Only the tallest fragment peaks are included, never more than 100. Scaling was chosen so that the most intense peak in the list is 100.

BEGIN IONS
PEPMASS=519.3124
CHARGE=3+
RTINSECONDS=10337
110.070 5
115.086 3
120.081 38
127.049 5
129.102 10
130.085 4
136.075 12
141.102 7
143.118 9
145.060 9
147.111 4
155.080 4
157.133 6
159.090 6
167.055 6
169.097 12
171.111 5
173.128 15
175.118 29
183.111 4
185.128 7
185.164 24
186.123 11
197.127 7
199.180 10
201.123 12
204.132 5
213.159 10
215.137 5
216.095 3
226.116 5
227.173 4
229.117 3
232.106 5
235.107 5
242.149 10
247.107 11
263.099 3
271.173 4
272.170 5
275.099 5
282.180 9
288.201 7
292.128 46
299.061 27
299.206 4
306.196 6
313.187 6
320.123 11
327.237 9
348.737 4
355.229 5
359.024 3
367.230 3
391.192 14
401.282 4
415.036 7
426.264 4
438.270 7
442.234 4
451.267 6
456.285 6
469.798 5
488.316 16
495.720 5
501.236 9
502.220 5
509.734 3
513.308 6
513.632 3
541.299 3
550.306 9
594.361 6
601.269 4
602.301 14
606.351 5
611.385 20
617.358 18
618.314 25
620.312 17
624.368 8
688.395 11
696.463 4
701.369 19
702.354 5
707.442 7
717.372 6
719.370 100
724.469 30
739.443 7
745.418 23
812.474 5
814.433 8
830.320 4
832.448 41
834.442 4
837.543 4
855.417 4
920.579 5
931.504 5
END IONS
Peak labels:
141.102: b2-H2O(2+)
175.118: y1
282.180: b2-NH3
299.206: b2
306.196: b5(2+)
313.187: internal-LAQ
355.229: internal-QLL
391.192: y3
469.798: b8(2+)
501.236: y4-H2O
502.220: y4-NH3
513.308: parent-H2O(3+)
513.632: parent-NH3(3+)
594.361: b5-NH3
611.385: b5
618.314: y5
707.442: b6-NH3
719.370: y6
724.469: b6
814.433: y7-H2O
832.448: y7
837.543: b7
920.579: b8-H2O
Peptide matches:
1. LK[+57.0215]LAQLLTVQSER, 45%
2. [+57.0215]-LKLAQLLTVQSER, 40%
Measured neutral mass: 1554.915 Da

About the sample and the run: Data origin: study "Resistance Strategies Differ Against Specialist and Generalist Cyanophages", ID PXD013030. Conditions of this sample: organism: Synechococcus; treatment: cyanophage infection. The sample was digested using trypsin. Instrument and fragmentation method: Q Exactive, HCD.